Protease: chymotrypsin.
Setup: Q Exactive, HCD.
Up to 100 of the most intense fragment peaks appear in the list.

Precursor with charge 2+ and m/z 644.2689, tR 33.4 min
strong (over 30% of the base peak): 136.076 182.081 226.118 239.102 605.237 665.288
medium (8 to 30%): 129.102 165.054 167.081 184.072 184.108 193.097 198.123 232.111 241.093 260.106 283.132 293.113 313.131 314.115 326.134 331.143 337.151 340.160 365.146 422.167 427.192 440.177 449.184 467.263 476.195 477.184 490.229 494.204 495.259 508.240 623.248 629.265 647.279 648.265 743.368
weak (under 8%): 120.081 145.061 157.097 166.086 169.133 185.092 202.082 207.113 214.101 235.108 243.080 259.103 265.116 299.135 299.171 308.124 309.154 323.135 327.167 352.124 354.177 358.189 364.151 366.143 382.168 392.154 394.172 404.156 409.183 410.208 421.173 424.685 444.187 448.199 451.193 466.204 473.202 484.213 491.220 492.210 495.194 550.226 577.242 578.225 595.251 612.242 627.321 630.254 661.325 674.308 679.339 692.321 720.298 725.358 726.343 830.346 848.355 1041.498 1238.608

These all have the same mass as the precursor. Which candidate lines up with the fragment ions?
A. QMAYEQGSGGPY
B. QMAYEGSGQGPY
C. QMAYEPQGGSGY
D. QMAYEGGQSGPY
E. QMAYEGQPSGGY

Selected: C, QMAYEPQGGSGY.

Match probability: 0.99
Fragment assignments: imm(Y) at 136.08; int GS at 145.06; y1 at 182.08; int GGS-H2O at 184.07; int PQ-CO at 198.12; int GGS at 202.08; int AY-CO at 207.11; int PQ at 226.12; a2 at 232.11; int AY at 235.11; y2 at 239.10; b2-NH3 at 243.08; int GGSG at 259.10; b2 at 260.11; int YE-CO at 265.12; int YE at 293.11; y3-H2O at 308.12; b3-H2O at 313.13; b3-NH3 at 314.12; y3 at 326.13; b3 at 331.14; int PQGG at 340.16; int AYE at 364.15; y4-H2O at 365.15; y5-H2O at 422.17; int PQGGS at 427.19; y5 at 440.18; b4-H2O at 476.20; b4-NH3 at 477.18; int PQGGSG at 484.21; b4 at 494.20; int MAYE at 495.19; y6-H2O at 550.23; a5 at 595.25; b5-H2O at 605.24; b5 at 623.25; y7-H2O at 647.28; y7-NH3 at 648.27; y7 at 665.29; b6 at 720.30; b7-H2O at 830.35; b7 at 848.36
Likely interfering peptide: ADSKQNVPSGGPVPSPQTY (3+), giving y4 at 508.24; y6 at 692.32; b7 at 743.37; b11 at 1041.50